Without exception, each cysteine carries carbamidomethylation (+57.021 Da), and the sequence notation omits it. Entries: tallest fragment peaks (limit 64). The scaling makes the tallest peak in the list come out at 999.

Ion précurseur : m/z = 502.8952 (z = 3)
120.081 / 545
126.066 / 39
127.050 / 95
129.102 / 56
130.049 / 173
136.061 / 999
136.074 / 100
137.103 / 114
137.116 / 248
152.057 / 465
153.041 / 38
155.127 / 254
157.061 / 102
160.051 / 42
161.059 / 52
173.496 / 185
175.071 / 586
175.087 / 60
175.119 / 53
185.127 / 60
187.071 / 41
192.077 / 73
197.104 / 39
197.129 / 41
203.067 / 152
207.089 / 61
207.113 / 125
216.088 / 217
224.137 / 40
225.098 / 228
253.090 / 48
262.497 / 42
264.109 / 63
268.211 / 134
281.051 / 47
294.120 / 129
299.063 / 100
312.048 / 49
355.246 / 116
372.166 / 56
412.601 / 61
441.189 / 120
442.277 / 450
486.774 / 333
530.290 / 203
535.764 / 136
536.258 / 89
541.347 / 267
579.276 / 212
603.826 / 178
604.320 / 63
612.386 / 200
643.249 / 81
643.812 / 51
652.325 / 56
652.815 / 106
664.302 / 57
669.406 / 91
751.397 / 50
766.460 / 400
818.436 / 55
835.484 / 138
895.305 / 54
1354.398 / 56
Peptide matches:
1. DSFSHS[+79.9663]PGAVSSLK[+8.0142] (0.99)
Modifications: phosphorylation on S6 and a heavy SILAC label on K14
Chemical formula: C55[13C]6H96N15[15N]2O25P
Calculated mass: 1505.6643 Da
Error: -0.3 ppm
Explained intensity: 57%
Precursor neutral mass: 1505.664 Da
Order not shown by the fragments: D1-S2, H5-S6
Explained peaks: immonium F at 120.081; y1-H2O at 137.116; y1 at 155.127; a2 at 175.071; internal SH-CO at 197.104; b2 at 203.067; internal SH-H2O at 207.089; internal SH at 225.098; y2 at 268.211; y3 at 355.246; internal FSH at 372.166; y4 at 442.277; y10-H3PO4++ at 486.774; y11-H3PO4++ at 530.290; y10++ at 535.764; y10++ M+1 at 536.258; y5 at 541.347; y11++ at 579.276; y12-H3PO4++ at 603.826; y12-H3PO4++ M+1 at 604.320; y6 at 612.386; b6-H3PO4 at 643.249; y12-H2O++ at 643.812; y12++ at 652.815; y7 at 669.406; y8 at 766.460; y9-H3PO4 at 835.484; b8 at 895.305

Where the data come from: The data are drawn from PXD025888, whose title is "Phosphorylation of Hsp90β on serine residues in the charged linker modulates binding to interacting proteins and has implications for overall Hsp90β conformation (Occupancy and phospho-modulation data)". Species sampled: Homo sapiens. The peptides were measured on Orbitrap Fusion.